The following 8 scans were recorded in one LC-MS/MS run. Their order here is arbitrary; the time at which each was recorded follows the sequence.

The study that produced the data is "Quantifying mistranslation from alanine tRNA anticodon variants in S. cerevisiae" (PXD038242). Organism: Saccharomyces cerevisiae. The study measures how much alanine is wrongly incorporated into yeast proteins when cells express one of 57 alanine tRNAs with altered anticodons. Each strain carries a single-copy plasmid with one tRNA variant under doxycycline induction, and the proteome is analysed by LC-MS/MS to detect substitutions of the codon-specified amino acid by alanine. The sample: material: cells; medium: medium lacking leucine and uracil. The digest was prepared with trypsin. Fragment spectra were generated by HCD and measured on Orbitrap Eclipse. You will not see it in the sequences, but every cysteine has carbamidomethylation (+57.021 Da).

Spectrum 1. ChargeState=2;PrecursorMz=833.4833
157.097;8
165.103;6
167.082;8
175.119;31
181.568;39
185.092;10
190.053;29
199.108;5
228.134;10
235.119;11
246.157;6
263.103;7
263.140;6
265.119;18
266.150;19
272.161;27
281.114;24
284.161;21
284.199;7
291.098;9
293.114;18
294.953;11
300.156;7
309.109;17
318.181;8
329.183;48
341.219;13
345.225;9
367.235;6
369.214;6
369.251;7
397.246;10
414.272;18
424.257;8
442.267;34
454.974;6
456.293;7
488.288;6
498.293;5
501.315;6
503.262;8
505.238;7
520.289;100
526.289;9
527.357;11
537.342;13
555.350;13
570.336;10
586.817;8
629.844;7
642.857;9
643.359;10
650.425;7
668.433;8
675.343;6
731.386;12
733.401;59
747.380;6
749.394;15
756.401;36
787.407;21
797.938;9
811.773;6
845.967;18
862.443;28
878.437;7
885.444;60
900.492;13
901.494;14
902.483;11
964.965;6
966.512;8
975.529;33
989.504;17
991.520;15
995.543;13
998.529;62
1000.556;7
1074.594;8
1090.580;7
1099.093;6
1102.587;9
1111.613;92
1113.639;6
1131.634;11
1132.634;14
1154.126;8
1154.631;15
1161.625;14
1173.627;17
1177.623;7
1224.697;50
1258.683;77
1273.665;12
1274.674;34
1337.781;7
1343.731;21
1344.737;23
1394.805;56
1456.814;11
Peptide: TK[Acetyl]GLILIEGENPIAR
Est. probability: 99%
Other candidates: none found
Peak annotations: y10 at 1111.613, y9 at 998.529, y8 at 885.444, y13 at 1394.805, y11 at 1224.697, b3 at 329.183, y7 at 756.401, b4 at 442.267, y1 at 175.119, b2 at 272.161, a4 at 414.272, b5 at 555.350, int K[Acetyl]GL at 341.219, b5-18 at 537.342, a5 at 527.357, y5 at 570.336, b6 at 668.433, b4-18 at 424.257, int GLI at 284.199, y4 at 456.293, int IEG at 300.156, y12 at 1337.781, b6-18 at 650.425, y2 at 246.157
Eluted at 71.3 min

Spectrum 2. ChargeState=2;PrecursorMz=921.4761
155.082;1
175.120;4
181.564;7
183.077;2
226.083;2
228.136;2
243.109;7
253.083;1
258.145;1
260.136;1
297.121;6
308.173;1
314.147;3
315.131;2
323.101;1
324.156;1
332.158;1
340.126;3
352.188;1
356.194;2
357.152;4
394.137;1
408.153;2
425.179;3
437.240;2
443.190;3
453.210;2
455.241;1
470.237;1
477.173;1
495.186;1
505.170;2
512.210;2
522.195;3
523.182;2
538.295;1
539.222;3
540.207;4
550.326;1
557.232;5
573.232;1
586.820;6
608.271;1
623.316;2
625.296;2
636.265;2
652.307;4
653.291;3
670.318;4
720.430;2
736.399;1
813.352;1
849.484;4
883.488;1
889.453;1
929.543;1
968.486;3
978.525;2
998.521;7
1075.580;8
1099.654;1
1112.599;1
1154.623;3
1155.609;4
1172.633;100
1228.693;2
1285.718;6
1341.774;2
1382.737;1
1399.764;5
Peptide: EANQNIPPELLK[Acetyl]YDR
Est. probability: 99%
Other candidates: none found
Peak annotations: y9 at 1172.633, y8 at 1075.580, int NQ at 243.109, y10 at 1285.718, y9^2 at 586.820, b3-18 at 297.121, b5 at 557.232, y11 at 1399.764, b6-18 at 652.307, y1 at 175.120, y9-17 at 1155.609, y6 at 849.484, b5-17 at 540.207, b6 at 670.318, int NQN at 357.152, b5-18 at 539.222, b6-17 at 653.291, y9-18 at 1154.623, int ANQ at 314.147, b4 at 443.190, b4-18 at 425.179, y3 at 453.210, int PPELLK[Acetyl] at 720.430, y4 at 623.316, int IPPE at 437.240, b2-18 at 183.077, y7 at 978.525, b3 at 315.131, int QNI at 356.194, int NI at 228.136, int PPELL at 550.326, y5 at 736.399, y8^2 at 538.295, y11-17 at 1382.737, int NQNI at 470.237, int PPE at 324.156
Eluted at 60.3 min

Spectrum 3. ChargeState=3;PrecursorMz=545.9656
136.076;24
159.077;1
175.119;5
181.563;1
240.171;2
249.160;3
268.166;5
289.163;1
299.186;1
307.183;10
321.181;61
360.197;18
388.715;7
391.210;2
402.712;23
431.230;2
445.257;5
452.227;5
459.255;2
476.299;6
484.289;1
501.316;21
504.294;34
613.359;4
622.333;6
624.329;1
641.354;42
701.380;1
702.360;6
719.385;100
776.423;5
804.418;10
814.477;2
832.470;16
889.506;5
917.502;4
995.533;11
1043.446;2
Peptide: RAYLHYIPK[Acetyl]YNR
Est. probability: 99%
Other candidates: none found
Peak annotations: y5 at 719.385, b5^2 at 321.181, b5 at 641.354, b4 at 504.294, immonium Y at 136.076, b6^2 at 402.712, y5^2 at 360.197, y6 at 832.470, y7 at 995.533, b6 at 804.418, y4 at 622.333, y5-17 at 702.360, a4 at 476.299, a7 at 889.506, y3 at 452.227, int PK[Acetyl] at 268.166, a6 at 776.423, y1 at 175.119, b7 at 917.502, a5 at 613.359, b7^2 at 459.255, b3 at 391.210, int PK[Acetyl]Y at 431.230, int PK[Acetyl]-28 at 240.171, b5-17 at 624.329, y2 at 289.163
Eluted at 37.2 min

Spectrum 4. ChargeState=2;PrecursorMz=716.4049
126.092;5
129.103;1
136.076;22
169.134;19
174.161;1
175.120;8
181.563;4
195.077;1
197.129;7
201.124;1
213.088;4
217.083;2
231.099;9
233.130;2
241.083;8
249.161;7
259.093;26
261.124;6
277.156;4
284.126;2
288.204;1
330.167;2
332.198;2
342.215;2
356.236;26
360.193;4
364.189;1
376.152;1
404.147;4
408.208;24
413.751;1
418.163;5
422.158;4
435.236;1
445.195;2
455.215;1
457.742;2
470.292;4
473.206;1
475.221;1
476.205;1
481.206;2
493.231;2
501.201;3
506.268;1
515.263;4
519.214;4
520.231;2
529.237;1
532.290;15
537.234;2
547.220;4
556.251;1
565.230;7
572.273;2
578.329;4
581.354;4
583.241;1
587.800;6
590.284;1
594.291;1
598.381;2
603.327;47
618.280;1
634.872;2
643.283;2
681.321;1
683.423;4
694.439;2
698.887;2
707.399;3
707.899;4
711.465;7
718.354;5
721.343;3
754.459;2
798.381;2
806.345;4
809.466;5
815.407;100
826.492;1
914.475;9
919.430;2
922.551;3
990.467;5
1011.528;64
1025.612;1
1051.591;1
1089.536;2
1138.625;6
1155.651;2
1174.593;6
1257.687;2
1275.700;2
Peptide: YLSEIDLPK[Acetyl]RR
Est. probability: 99%
Other candidates: none found
Peak annotations: y5^2 at 356.236, immonium Y at 136.076, y1 at 175.120, a2 at 249.161, y5 at 711.465, y9-17 at 1138.625, y6-17 at 809.466, immonium K(ac)-17 at 126.092, y9^2 at 578.329, y7^2 at 470.292, y4-17 at 581.354, prec-18^2 13C at 707.899, b2 at 277.156, prec-18^2 at 707.399, b6 at 721.343, y7-17 at 922.551, b10 at 1257.687, y5-17 at 694.439, b4 at 493.231, int SEID at 445.195, y9 at 1155.651, y4 at 598.381, y10^2 at 634.872, int LSE at 330.167, b4-18 at 475.221, b3 at 364.189, y6^2 at 413.751, y6 at 826.492, y8-17 at 1051.591
Eluted at 44.8 min

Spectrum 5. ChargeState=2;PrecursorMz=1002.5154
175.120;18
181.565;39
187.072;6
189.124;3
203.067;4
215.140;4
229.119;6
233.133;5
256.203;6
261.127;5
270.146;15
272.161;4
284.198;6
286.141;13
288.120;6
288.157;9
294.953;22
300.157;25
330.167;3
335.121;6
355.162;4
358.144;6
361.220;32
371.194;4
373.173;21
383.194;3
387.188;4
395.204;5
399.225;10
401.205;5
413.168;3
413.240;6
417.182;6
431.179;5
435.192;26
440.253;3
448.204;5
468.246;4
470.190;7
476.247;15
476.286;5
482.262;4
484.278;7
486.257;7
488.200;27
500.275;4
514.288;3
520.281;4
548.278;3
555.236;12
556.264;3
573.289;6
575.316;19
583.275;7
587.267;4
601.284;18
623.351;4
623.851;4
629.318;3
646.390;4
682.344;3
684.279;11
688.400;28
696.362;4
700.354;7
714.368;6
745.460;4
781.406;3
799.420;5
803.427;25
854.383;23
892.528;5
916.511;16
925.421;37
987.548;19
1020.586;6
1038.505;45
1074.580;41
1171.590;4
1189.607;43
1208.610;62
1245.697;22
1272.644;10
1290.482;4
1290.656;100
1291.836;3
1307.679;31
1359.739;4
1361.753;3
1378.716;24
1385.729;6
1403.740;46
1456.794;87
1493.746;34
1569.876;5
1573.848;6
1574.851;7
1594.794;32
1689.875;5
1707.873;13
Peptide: IDSDK[Acetyl]LTDSAIDIVDSVR
Est. probability: 99%
Other candidates: none found
Peak annotations: y12 at 1290.656, y13 at 1403.740, y11 at 1189.607, y10 at 1074.580, y3 at 361.220, y6 at 688.400, int DSDK[Acetyl] at 488.200, y7 at 803.427, int AID at 300.157, int SDK[Acetyl] at 373.173, y9 at 987.548, y5 at 575.316, y1 at 175.120, b5 at 601.284, y8 at 916.511, y4 at 476.247, int DK[Acetyl]L at 399.225, y12-18 at 1272.644, a3 at 288.157, y14 13C at 1574.851, b5-18 at 583.275, int SDK[Acetyl]L at 486.257, a5 at 573.289, int AIDI at 413.240, b6 at 714.368, y14 at 1573.848, b2 at 229.119, y13-18 at 1385.729, b4 at 431.179, int VDSV at 401.205, int SAI at 272.161, int SDK[Acetyl]-18 at 355.162, int DK[Acetyl]LT at 500.275, int DSAI at 387.188, y11-18 at 1171.590, b6-18 at 696.362, int LTD at 330.167, b4-18 at 413.168
Eluted at 84.4 min

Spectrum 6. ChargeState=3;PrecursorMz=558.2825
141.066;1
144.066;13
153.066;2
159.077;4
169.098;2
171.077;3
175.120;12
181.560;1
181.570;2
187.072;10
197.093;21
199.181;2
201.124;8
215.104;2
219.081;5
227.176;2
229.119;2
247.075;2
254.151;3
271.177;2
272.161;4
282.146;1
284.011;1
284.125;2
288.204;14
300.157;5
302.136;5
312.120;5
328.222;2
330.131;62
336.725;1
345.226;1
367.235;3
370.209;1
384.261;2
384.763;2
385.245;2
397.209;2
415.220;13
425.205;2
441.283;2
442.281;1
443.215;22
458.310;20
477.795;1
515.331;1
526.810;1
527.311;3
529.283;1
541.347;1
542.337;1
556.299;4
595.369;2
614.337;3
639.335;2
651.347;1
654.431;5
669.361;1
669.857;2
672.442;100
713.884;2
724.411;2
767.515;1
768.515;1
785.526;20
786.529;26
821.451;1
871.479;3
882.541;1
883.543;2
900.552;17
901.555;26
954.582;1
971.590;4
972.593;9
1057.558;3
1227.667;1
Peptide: DMAQK[Acetyl]WFEHLGIR
Est. probability: 99%
Other candidates: none found
Peak annotations: y4 at 458.310, y2 at 288.204, y1 at 175.120, a2 at 219.081, y8 at 1057.558, y7 at 871.479, y9^2 at 614.337, y10-17^2 at 669.857, y11^2 at 713.884, b2 at 247.075, y6 at 724.411, y5 at 595.369, y4-17 at 441.283, y2-17 at 271.177, y10-18^2 at 669.361, y8^2 at 529.283, y3 at 345.226, y9 at 1227.667
Eluted at 80.4 min

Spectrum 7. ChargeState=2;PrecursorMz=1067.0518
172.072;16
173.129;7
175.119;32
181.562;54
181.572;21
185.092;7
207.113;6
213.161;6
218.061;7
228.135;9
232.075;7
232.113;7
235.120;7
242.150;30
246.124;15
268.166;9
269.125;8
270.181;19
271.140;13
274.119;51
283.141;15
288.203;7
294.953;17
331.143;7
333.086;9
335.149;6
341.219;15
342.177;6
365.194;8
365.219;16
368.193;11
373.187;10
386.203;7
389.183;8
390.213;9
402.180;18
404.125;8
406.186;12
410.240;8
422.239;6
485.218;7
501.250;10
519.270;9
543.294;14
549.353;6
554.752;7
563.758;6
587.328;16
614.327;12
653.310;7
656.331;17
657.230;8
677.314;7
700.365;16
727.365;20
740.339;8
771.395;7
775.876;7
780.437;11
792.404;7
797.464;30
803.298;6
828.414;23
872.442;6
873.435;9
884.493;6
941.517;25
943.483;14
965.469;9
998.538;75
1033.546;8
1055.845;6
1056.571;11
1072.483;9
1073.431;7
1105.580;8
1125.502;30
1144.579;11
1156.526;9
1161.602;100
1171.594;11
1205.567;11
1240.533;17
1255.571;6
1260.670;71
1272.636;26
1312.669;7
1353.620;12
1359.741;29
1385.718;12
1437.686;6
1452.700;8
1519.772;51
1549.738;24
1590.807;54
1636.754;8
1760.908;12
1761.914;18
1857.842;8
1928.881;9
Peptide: SWVK[Acetyl]ACVVYGGSPIGNQLR
Est. probability: 99%
Other candidates: none found
Peak annotations: y11 at 1161.602, y10 at 998.538, y12 at 1260.670, y15 at 1590.807, b2 at 274.119, y14 at 1519.772, y1 at 175.119, y7 at 797.464, int K[Acetyl]A at 242.150, y13 at 1359.741, y9 at 941.517, int VK[Acetyl] at 270.181, y16 13C at 1761.914, int K[Acetyl]AC at 402.180, int GN at 172.072, y5 at 587.328, int VK[Acetyl]A at 341.219, a2 at 246.124, b4 at 543.294, b5 at 614.327, y16 at 1760.908, y7-17 at 780.437, y11-17 at 1144.579, int VK[Acetyl]AC at 501.250, b3 at 373.187, b7 at 873.435, int PIG at 268.166, int SP at 185.092, y2 at 288.203, int ACV at 331.143, int AC at 232.075, y16-17^2 at 872.442, y8 at 884.493
Eluted at 69.5 min

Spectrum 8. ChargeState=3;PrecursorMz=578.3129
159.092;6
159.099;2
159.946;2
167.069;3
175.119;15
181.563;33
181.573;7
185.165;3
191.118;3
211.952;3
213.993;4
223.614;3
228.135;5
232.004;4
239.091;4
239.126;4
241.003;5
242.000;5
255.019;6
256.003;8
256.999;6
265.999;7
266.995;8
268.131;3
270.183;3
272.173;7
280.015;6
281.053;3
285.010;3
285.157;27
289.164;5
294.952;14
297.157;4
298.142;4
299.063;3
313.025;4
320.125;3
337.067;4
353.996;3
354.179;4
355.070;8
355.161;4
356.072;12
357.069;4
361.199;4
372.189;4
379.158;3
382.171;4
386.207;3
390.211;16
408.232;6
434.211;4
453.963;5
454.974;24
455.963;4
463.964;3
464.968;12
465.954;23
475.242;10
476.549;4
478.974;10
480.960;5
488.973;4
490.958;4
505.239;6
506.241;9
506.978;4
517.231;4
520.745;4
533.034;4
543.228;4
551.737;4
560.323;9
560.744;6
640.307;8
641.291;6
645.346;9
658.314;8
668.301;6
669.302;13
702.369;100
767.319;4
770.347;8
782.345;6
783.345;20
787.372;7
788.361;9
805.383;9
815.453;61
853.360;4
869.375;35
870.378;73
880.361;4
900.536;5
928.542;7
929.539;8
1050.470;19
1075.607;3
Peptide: NGTNLSAFILGK[Acetyl]NWR
Est. probability: 99%
Other candidates: none found
Peak annotations: y5 at 702.369, y6 at 815.453, y1 at 175.119, y3 at 475.242, b8-17 at 788.361, y4 at 645.346, b8 at 805.383, b7-18 at 640.307, y7 13C at 929.539, b7 at 658.314, y7 at 928.542, b8-18 at 787.372, y6^2 at 408.232, b7-17 at 641.291, immonium W at 159.092, y2 at 361.199, int GTNL at 386.207, y8 at 1075.607
Eluted at 82.1 min